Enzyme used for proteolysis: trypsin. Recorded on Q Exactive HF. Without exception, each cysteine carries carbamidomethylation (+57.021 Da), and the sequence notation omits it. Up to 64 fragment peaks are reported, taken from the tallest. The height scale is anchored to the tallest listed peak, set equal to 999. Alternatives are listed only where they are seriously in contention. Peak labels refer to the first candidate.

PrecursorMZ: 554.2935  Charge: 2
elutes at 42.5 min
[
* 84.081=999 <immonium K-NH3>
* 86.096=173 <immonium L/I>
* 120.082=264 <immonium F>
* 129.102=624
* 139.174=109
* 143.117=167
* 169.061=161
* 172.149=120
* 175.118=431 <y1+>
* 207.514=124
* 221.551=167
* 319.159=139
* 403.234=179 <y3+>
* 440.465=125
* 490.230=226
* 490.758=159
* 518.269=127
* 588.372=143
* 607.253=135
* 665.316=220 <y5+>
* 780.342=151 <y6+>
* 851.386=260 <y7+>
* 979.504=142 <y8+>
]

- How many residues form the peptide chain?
  9 amino acid residues.

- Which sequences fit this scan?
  {"KKADFDIDR": "99%"}

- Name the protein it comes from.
  Adenylosuccinate lyase (purB, A0A0H2ZQC4, Streptococcus pneumoniae), residues 50 to 58.

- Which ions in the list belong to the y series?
  y1, y3, y5, y6, y7 and y8.

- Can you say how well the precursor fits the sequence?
  Computed m/z 554.2933, giving +0.4 ppm error.